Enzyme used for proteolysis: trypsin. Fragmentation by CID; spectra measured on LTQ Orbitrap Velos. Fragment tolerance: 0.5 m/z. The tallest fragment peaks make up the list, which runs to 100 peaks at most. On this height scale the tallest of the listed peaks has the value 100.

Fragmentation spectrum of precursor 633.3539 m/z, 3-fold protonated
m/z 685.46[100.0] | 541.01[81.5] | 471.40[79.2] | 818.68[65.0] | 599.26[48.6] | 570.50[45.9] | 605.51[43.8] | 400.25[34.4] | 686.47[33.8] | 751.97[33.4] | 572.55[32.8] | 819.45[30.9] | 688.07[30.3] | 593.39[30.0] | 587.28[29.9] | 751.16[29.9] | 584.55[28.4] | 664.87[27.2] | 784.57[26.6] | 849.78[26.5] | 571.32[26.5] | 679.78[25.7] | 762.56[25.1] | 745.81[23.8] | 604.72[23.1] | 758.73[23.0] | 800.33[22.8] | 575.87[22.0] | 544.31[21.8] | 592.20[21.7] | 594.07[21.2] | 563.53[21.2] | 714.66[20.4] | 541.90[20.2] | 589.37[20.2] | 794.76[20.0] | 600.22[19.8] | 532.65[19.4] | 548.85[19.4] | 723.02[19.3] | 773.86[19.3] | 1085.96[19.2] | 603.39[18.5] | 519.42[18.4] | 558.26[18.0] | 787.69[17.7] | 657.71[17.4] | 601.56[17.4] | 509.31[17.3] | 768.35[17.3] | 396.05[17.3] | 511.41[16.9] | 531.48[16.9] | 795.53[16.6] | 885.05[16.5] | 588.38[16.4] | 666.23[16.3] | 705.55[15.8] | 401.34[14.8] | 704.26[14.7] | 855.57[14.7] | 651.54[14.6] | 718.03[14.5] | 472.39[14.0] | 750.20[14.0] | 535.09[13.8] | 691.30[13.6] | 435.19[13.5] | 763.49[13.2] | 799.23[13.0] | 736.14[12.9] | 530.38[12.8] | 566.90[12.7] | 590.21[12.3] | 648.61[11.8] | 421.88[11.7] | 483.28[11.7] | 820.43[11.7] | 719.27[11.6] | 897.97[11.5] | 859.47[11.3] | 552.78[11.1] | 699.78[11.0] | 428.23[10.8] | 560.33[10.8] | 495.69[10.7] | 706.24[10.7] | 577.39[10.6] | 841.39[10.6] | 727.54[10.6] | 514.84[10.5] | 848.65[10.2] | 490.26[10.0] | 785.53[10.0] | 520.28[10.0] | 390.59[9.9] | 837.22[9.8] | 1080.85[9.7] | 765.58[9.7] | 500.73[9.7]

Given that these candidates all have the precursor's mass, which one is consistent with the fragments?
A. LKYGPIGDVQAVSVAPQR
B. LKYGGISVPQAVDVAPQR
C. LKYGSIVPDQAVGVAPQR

Best fit: B
b and y ions that find a matching peak: 10 for A, 17 for B and 10 for C.

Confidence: firm, 99%
Identified fragments: 400.25 is y3; 471.40 is y4; 472.39 is y4 iso1; 519.42 is b5; 541.01 is y10(2+); 570.50 is y5; 685.46 is y6; 686.47 is y6 iso1; 714.66 is b14(2+); 750.20 is b15(2+); 784.57 is y7; 785.53 is y7 iso1; 818.68 is b8; 855.57 is y8